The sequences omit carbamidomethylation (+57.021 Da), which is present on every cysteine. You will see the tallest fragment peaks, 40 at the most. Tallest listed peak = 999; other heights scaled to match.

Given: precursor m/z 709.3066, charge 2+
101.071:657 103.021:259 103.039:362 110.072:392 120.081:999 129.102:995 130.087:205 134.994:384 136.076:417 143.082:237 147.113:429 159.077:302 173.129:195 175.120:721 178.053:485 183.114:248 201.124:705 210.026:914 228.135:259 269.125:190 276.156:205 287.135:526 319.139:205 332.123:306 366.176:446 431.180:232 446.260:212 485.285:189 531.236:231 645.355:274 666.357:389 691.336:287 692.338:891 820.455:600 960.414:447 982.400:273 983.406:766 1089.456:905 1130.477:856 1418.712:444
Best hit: DLHVEHDNEFY (probable, 90%)
Modified residues: none
Monoisotopic mass: 1416.5946 Da
Share of listed intensity explained: 24%
From protein: Histone deacetylase RPD3 (RPD3, P32561)
Protein positions: 423-433
Precursor neutral mass: 1416.599 Da
Fragment matches:
101.071 657 ?
103.021 259 ?
103.039 362 ?
110.072 392 imm. H
120.081 999 imm. F
129.102 995 ?
130.087 205 ?
134.994 384 ?
136.076 417 imm. Y
143.082 237 ?
147.113 429 ?
159.077 302 ?
173.129 195 ?
175.120 721 ?
178.053 485 ?
183.114 248 ?
201.124 705 a2
210.026 914 ?
228.135 259 ?
269.125 190 ?
276.156 205 ?
287.135 526 ?
319.139 205 ?
332.123 306 ?
366.176 446 b3
431.180 232 ?
446.260 212 ?
485.285 189 ?
531.236 231 ?
645.355 274 ?
666.357 389 ?
691.336 287 ?
692.338 891 ?
820.455 600 ?
960.414 447 b8
982.400 273 ?
983.406 766 ?
1089.456 905 b9
1130.477 856 ?
1418.712 444 ?

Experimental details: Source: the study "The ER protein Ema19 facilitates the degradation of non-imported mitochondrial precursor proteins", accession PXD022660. The study's record names Chlamydomonas reinhardtii and Saccharomyces cerevisiae. Conditions of this sample: material: cell lysate; medium: full medium with 2% glucose; extract: GFP-Trap co-immunoprecipitation, on-bead tryptic digest. Protein digestion was performed with trypsin. Mass spectrometer: Q Exactive HF. The peak lists were processed by MaxQuant, which moves fragments of known charge to their 1+ m/z.